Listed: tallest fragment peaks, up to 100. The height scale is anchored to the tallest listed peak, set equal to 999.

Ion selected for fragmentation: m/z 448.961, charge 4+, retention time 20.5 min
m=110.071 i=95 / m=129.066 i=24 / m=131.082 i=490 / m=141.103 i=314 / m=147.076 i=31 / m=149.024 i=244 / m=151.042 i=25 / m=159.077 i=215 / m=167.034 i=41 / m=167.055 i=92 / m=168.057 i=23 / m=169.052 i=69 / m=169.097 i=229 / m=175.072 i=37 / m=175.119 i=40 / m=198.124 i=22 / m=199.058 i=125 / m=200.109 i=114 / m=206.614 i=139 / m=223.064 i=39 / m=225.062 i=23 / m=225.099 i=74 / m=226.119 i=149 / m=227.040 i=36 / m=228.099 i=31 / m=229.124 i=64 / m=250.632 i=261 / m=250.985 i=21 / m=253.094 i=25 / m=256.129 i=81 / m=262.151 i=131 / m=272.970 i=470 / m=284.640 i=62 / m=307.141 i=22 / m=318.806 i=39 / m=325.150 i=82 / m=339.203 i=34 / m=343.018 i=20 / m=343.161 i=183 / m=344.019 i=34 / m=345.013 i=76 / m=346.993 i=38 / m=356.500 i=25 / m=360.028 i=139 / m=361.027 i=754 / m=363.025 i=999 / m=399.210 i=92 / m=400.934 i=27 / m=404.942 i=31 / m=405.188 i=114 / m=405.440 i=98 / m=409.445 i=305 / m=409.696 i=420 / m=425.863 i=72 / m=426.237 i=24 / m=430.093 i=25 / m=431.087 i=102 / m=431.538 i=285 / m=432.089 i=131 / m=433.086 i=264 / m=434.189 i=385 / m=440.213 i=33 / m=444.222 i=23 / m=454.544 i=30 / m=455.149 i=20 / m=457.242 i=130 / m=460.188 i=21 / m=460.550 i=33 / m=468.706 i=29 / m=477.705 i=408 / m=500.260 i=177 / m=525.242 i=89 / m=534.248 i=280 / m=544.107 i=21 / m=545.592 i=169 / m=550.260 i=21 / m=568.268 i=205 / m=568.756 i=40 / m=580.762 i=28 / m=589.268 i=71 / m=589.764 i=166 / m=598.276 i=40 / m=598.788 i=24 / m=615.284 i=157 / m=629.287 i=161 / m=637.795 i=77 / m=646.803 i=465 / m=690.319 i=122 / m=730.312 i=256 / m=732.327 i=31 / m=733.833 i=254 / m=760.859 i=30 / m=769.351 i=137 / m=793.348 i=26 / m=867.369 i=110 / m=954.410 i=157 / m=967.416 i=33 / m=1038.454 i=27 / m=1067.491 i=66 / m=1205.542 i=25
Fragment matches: immonium H at 110.071, a(2) at 131.082, internal-AP-CO at 141.103, internal-SS-CO at 147.076, b(2) at 159.077, internal-AP at 169.097, internal-SS at 175.072, y(1) at 175.119, internal-PQ-CO at 198.124, y(3)^2 at 200.109, internal-SH at 225.099, internal-PQ at 226.119, y(4)^2 at 250.632, internal-HD at 253.094, b(3) at 256.129, y(2) at 262.151, y(8)^3 at 318.806, internal-PQL at 339.203, internal-PASS at 343.161, y(9)^3 at 356.500, y(3) at 399.210, y(15)^4 at 409.445, y(15)^4 iso1 at 409.696, internal-SPQL at 426.237, y(11)^3 at 431.538, y(7)^2 at 434.189, internal-PASSP at 440.213, internal-SHDD at 455.149, y(12)^3 at 460.550, y(8)-H2O^2 at 468.706, y(8)^2 at 477.705, y(4) at 500.260, y(9)-H2O^2 at 525.242, y(9)^2 at 534.248, y(15)^3 at 545.592, y(10)-H2O^2 at 589.268, b(7) at 598.276, y(5) at 615.284, y(11)-H2O^2 at 637.795, y(11)^2 at 646.803, y(12)^2 at 690.319, y(6) at 730.312, y(13)^2 at 733.833, y(14)^2 at 769.351, y(7) at 867.369, y(8) at 954.410, y(9) at 1067.491
Best match: SAPASSPQLSHDDTHSR, 0.99
Mods: none | Molecular formula: C72H113N25O29 | Theoretical neutral mass: 1791.8136 Da | Cleavages seen: 15 of 16

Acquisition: Sampled organism(s): Homo sapiens. Note that fragmentation was by HCD.